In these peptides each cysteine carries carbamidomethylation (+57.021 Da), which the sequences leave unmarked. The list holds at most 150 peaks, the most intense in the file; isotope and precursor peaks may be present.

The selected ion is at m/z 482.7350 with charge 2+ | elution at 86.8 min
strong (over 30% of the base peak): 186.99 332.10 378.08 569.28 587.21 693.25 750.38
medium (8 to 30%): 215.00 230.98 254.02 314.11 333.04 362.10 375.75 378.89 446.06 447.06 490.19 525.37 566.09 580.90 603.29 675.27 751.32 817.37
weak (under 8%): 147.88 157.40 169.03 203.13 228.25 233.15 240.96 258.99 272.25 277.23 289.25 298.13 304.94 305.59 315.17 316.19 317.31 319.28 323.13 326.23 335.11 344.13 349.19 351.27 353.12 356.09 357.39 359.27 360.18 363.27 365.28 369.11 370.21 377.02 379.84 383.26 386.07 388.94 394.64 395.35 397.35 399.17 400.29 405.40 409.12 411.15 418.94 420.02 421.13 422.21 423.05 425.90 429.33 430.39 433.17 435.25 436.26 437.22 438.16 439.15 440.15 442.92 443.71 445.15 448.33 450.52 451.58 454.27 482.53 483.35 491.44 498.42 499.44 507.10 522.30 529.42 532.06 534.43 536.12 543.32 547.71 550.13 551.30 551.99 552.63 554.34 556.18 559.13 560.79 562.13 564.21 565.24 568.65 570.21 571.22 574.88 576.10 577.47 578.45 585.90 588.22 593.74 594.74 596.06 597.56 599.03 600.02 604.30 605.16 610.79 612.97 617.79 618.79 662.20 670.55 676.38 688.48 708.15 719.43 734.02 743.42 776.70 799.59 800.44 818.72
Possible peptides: {"ASIPAFTEE": "99%"}
PTMs: none | Theoretical neutral mass: 963.4549 Da | Precursor mass error: +0.5 ppm | Backbone bonds with an ion: 5 of 8 | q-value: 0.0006 | Protein match: Uncharacterized protein C458.02c (SPAC458.02c, Q9P3W6) | Taxon: Schizosaccharomyces pombe | Neutral mass: 963.455 Da
Ion assignments:
254.02  b3-H2O+
369.11  b4+
378.08  y3+
378.89  y3+ isotope
422.21  b5-H2O+
440.15  b5+
569.28  b6-H2O+
570.21  b6-H2O+ isotope
587.21  b6+
588.22  b6+ isotope
675.27  y6-H2O+
676.38  y6-H2O+ isotope
693.25  y6+
817.37  b8+

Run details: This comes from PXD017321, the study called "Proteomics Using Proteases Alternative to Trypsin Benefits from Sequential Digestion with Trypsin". Origin (species): Schizosaccharomyces pombe OY26. Conditions of this sample: strain: oy26; material: whole cell lysate; extract: in-gel digest with GluC. Enzyme: Glu-C. Measured on LTQ Orbitrap Elite (CID). Expect fragment mass errors of up to 0.5 m/z.